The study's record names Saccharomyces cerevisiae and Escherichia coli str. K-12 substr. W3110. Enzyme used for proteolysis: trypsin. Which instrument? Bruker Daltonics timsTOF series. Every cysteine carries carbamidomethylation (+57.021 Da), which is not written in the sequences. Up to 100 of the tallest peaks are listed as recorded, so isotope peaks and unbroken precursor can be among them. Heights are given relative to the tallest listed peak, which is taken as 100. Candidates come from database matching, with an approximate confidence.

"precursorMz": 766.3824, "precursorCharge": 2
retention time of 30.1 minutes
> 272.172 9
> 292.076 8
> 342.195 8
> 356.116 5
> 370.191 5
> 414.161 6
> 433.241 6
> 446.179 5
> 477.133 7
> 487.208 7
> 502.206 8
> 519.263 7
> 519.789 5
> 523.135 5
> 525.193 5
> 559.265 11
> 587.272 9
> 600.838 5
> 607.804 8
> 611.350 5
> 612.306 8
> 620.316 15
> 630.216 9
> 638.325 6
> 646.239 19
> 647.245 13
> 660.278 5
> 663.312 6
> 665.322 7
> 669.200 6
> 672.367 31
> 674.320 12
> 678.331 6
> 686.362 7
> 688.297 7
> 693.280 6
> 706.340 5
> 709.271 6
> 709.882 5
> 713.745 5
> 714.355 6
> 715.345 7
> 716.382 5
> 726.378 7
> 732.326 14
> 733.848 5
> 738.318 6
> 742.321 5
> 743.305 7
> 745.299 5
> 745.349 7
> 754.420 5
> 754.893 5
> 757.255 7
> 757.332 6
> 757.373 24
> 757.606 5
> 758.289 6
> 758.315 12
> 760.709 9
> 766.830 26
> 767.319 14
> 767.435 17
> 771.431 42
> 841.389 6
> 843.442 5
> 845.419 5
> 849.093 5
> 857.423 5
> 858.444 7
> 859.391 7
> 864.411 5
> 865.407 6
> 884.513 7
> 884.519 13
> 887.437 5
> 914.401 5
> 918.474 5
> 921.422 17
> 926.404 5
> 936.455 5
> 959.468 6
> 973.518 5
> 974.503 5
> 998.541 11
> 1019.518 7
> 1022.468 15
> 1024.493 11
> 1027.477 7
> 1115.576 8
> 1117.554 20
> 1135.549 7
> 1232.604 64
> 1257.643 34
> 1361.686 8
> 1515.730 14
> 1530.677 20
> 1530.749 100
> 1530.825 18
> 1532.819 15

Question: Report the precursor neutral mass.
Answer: Evaluating 2 × (m/z − 1.00728) gives 1530.750 Da.

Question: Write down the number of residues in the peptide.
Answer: 14 amino acid residues.

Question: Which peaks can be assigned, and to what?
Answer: y(5) at 620.316, y(7) at 864.411, y(8) at 921.422, y(9) at 1022.468, y(10) at 1135.549, y(11) at 1232.604, y(12)²⁺ at 674.320, y(8)-CH4SO at 857.423, y(10)-H2O at 1117.554, y(10)-H2O²⁺ at 559.265, y(11)-H2O²⁺ at 607.804, y(12)-H2O²⁺ at 665.322, precursor-H2O²⁺ at 757.373, y(7) M+1 at 865.407

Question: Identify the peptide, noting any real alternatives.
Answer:
#1 ALDPLTGPM(ox)PYQGR | almost certain